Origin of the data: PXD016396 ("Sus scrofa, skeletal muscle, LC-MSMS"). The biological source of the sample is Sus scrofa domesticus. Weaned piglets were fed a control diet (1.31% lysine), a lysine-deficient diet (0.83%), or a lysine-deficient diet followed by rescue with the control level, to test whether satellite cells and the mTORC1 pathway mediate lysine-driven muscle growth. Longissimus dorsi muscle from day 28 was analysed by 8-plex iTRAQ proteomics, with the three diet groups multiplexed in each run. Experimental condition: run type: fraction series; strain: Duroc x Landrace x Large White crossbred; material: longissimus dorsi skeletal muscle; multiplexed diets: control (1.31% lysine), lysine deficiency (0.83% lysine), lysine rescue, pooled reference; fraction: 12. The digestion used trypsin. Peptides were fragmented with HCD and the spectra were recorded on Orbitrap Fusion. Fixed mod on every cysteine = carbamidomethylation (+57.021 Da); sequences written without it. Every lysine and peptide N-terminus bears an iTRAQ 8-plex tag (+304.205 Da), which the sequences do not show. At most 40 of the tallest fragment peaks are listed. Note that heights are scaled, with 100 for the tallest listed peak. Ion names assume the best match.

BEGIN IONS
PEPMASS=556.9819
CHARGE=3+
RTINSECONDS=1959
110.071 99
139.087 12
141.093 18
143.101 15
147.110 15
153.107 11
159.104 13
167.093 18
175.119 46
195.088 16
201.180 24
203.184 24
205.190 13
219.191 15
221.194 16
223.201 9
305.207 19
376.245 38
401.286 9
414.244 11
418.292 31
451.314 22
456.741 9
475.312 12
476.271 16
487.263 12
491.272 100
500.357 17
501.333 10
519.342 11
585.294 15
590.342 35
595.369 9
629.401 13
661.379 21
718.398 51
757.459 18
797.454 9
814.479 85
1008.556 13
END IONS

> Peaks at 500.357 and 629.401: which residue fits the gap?
The step is 129.044; glutamate (E) has residue mass 129.043 and matches it.

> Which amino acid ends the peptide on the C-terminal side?
R, that is, arginine.

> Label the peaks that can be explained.
175.119 -> y1 +R, 401.286 -> y3 +LI, 500.357 -> y4 +V, 629.401 -> y5 +E, 757.459 -> y6 +Q, 814.479 -> y7 +G, 476.271 -> y8^2 +H, 1008.556 -> y9 +G, 376.245 -> b1 +A, 491.272 -> b2 +D, 590.342 -> b3 +V, 661.379 -> b4 +A, 718.398 -> b5 +G, 456.741 -> b7^2 +HG, 585.294 -> b9^2 +QE, 797.454 -> y7-NH3, 167.093 -> int GH-CO, 195.088 -> int GH, 110.071 -> imm(H)

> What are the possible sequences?
ADVAGHGQEVLIR [0.99]

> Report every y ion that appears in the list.
y1, y3, y4, y5, y6, y7, y8 and y9.

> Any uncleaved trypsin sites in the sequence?
Missed cleavages: none.

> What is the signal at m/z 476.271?
The ion y8^2 accounts for m/z 476.271: the last 8 residues (HGQEVLIR), charge 2+.

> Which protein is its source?
Myoglobin (MB, P02189), residues 20 to 32 (other genes whose proteins hold it: 4).